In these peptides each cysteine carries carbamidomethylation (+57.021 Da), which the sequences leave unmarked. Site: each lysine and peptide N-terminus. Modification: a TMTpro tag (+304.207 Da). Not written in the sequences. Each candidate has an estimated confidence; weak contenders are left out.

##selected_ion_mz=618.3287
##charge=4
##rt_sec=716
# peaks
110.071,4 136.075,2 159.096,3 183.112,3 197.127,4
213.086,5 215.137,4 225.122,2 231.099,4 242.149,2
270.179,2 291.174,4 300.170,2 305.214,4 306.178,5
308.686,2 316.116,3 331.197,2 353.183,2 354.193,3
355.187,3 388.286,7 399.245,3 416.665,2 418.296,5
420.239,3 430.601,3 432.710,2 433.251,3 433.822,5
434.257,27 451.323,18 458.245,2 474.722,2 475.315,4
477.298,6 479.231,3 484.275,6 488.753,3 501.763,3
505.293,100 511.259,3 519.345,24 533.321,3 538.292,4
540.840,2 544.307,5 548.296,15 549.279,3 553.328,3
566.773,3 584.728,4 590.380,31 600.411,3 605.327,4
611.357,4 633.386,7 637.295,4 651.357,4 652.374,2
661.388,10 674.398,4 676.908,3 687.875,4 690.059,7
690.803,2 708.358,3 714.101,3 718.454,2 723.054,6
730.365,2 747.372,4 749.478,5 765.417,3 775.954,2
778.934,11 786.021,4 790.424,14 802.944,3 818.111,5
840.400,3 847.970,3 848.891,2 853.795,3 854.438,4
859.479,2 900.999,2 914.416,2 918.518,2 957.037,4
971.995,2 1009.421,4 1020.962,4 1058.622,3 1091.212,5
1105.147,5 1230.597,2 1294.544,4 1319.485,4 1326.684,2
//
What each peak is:
y1 +K	451.32
y2 +C	611.36
y2^2	306.18
y4 +EN	854.44
y7^2 +LEI	605.33
b1 +E	434.26
b2 +N	548.30
b3 +L	661.39
b4 +E	790.42
y3-NH3	708.36
a3	633.39
intact tag	305.21
Putative peptide: ENLEETLQLEIENCK - almost certain
Modified residues: only the fixed ones
Chemical formula: C93[13C]14H178N22[15N]4O37S
Theoretical neutral mass: 2469.2918 Da
Mass error: -2.5 ppm
Intensity explained: 21%
Backbone bonds with an ion: 8 of 14
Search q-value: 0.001
Protein match: Rab GTPase-binding effector protein 1 (RABEP1, Q15276)
Protein's organism: Homo sapiens
Residues whose order the peaks leave open: E5-Q8, L9-I11, E12-N13

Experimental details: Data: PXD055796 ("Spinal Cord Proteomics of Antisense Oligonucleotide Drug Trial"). The sample was obtained from Homo sapiens. Sample details: run type: fraction series; material: spinal cord tissue; extract: high-pH reversed-phase peptide fraction; fraction: 55. Proteolytic enzyme: trypsin. The mass spectrometer used was Orbitrap Astral, with HCD as the fragmentation method.